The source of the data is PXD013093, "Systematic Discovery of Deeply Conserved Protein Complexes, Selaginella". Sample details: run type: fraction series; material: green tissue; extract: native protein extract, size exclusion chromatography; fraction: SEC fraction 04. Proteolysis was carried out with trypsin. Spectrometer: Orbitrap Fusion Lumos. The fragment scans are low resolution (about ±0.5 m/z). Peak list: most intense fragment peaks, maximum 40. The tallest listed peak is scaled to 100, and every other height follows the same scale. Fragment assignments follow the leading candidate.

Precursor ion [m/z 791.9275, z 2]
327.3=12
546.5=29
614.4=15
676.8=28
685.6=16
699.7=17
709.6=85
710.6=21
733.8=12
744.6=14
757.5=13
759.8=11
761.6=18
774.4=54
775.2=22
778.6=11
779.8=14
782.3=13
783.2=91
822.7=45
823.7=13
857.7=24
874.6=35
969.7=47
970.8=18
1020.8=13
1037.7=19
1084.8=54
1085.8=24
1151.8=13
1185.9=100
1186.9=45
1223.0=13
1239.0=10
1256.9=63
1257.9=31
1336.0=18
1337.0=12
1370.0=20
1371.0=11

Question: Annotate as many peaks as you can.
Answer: 546.5 -> y5 | 709.6 -> y6 | 822.7 -> y7 | 969.7 -> y8 | 1084.8 -> y9 | 1185.9 -> y10 | 1256.9 -> y11 | 1370.0 -> y12 | 685.6 -> y12²⁺ | 327.3 -> b3 | 614.4 -> b6 | 761.6 -> b7 | 874.6 -> b8 | 1037.7 -> b9 | 1151.8 -> b10 | 676.8 -> y12-H2O²⁺ | 733.8 -> y13-H2O²⁺ | 744.6 -> b7-NH3 | 857.7 -> b8-NH3 | 783.2 -> precursor-H2O²⁺ | 710.6 -> y6 iso1 | 823.7 -> y7 iso1 | 970.8 -> y8 iso1 | 1085.8 -> y9 iso1 | 1186.9 -> y10 iso1 | 1257.9 -> y11 iso1 | 1371.0 -> y12 iso1

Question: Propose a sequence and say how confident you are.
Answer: VNLATDFLYNALTK
P(correct): 99%

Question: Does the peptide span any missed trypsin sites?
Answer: It has none.

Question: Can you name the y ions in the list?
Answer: y5, y6, y7, y8, y9, y10, y11 and y12.

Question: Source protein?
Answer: Mitochondrial import receptor subunit TOM40-1 (SELMODRAFT_180110, D8QNZ8), residues 251 to 264.

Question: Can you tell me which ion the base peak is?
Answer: m/z 1185.9 = y10; the last 10 residues (TDFLYNALTK), charge 1+.